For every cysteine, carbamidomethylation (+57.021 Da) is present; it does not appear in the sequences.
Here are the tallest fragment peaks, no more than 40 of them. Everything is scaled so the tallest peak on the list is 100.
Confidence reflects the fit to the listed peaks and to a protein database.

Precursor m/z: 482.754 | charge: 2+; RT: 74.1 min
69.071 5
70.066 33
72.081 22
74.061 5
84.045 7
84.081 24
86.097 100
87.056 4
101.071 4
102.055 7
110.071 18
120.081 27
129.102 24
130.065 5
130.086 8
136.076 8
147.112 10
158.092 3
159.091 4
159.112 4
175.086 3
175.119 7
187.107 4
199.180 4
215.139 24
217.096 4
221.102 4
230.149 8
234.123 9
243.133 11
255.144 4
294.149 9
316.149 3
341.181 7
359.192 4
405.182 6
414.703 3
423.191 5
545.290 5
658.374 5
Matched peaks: y1 +K = 147.112, y2 +M[Oxidation] = 294.149, y3 +E = 423.191, b2 +IE = 243.133, y1-H2O = 129.102, y1-NH3 = 130.086, y2-CH4SO = 230.149, y3-CH4SO = 359.192, y3-H2O = 405.182, y5-CH4SO = 545.290, y6-CH4SO = 658.374, a2 = 215.139, SV-CO internal = 159.112, SV internal = 187.107, SVE internal = 316.149, V immonium = 72.081, E-H2O immonium = 84.045, K-NH3 immonium = 84.081, L/I immonium = 86.097, E immonium = 102.055
Putative peptide: IELSVEM[Oxidation]K, confident, 99%
Molecular formula: C41H73N9O15S
Share of listed intensity explained: 64%
Protein match: Titin (Ttn, A2ASS6)
Species: Mus musculus
Precursor neutral mass: 963.493 Da

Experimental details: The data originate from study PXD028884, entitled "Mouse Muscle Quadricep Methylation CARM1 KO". This one is from Mus musculus. Recorded for this sample: material: quadriceps muscle; genotype: CARM1 muscle knockout; extract: monomethyl arginine immunoaffinity enrichment. enzyme=trypsin. Data were collected with HCD fragmentation on Q Exactive HF.